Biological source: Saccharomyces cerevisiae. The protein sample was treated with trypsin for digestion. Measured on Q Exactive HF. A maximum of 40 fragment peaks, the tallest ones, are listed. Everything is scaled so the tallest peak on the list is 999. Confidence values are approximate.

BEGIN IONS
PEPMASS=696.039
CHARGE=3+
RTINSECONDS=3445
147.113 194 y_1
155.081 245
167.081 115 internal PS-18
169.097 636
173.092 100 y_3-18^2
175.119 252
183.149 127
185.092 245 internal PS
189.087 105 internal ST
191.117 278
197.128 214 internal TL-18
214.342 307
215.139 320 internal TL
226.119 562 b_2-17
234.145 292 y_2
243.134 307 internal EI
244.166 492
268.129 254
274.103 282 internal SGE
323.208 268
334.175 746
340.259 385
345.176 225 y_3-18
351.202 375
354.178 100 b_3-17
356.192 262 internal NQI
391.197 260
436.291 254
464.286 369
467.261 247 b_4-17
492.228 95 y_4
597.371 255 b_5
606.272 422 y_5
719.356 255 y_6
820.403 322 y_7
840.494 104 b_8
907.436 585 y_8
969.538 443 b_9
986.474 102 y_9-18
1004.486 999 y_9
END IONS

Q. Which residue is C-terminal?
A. Residue: lysine (K).

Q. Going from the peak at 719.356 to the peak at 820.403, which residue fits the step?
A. The peaks are 101.047 apart, matching threonine (T) with residue mass 101.048.

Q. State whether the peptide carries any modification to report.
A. Negative.

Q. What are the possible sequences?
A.
1. KNQILVSGEIPSTLNEESK | secure, 99%

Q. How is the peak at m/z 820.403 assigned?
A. It is y_7 at m/z 820.403: the last 7 residues (TLNEESK), charge 1+.